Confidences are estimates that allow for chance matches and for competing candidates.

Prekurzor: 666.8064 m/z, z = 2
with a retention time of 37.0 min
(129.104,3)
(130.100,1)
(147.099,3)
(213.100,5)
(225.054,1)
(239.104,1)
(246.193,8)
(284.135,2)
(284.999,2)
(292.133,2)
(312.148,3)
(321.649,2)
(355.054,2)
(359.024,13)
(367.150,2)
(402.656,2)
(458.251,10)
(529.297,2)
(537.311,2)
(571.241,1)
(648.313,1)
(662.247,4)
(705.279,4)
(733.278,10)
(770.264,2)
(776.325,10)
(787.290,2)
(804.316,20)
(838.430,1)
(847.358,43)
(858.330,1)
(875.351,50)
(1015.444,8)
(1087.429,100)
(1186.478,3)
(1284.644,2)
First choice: no peptide assigned
Measured neutral mass: 1331.598 Da

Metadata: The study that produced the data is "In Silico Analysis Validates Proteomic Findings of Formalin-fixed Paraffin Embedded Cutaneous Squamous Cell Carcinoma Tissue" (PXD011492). The biological material was derived from Homo sapiens. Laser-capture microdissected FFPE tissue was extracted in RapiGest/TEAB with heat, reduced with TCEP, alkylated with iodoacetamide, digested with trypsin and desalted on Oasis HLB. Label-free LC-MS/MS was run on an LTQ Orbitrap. The peptides result from digestion with trypsin. Acquired on LTQ Orbitrap.